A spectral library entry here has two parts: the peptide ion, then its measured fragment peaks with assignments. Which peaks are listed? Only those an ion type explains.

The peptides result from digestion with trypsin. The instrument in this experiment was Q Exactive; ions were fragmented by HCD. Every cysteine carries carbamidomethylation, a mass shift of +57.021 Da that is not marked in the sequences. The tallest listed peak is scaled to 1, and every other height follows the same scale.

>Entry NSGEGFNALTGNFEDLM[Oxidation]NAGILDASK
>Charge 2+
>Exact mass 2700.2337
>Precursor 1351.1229
Ion m/z	rel_int	assignment
202.082	0.13	b2
234.144	0.24	y2
305.180	0.45	y3
420.207	0.70	y4
533.291	1.00	y5
574.221	0.15	b6-H2O
575.208	0.14	b6-NH3
592.236	0.13	b6
646.378	0.17	y6
689.243	0.15	b7-NH3
703.395	0.87	y7
706.274	0.14	b7
759.298	0.17	b8-H2O
760.284	0.44	b8-NH3
774.433	0.35	y8
777.313	0.38	b8
888.476	0.44	y9
890.390	0.26	b9
971.514	0.16	y10-CH4SO
973.432	0.13	b10-H2O
974.417	0.25	b10-NH3
991.450	0.17	b10
1035.504	0.40	y10
1148.596	0.28	y11
1199.622	0.14	y12-CH4SO
1263.620	0.39	y12
1342.602	0.25	precursor-NH3 2+
1392.662	0.34	y13
1539.726	0.29	y14
1540.729	0.29	y14 13C
1646.795	0.18	y16-CH4SO
1647.802	0.21	y16-CH4SO 13C
1710.792	0.72	y16
1747.839	0.30	y17-CH4SO
1794.803	0.13	y17-NH3
1811.843	0.85	y17
1924.927	0.33	y18
2110.015	0.13	y20
//
How sure: almost certain